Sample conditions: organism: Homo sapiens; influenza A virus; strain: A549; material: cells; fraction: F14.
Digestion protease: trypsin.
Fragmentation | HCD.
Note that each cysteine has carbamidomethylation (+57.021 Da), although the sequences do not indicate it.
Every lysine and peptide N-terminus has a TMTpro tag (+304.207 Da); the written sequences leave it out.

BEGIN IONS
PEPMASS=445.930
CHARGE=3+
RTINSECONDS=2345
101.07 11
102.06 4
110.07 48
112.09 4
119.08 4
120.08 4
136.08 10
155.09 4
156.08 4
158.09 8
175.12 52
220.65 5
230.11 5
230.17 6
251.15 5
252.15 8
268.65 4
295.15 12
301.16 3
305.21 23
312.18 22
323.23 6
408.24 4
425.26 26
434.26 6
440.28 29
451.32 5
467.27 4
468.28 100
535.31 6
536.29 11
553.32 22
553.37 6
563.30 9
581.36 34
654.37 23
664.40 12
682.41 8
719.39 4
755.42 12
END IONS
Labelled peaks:
468.28 b1+
175.12 y1+
110.07 immonium H
581.36 b2+
440.28 a1+
425.26 y3+
654.37 y5+
305.21 whole tag
553.32 y4+
312.18 y2+
664.40 b3-H2O+
295.15 y2-NH3+
755.42 y6+
536.29 y4-NH3+
101.07 immonium Q
136.08 immonium Y
682.41 b3+
158.09 y1-NH3+
553.37 a2+
535.31 y4-H2O+
251.15 internal LH
230.11 internal TQ
268.65 y4-NH3++
112.09 immonium R-NH3
408.24 y3-NH3+
Peptide candidates:
1. YLTTQLHR (firm)
Molecular formula: C54[13C]7H99N15[15N]2O16 | Monoisotopic mass: 1334.7631 Da | Matched intensity: 87% | Cleavages seen: 7 of 7 | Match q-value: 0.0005 | Taxon: Homo sapiens | Neutral mass: 1334.768 Da | Residues whose order the peaks leave open: none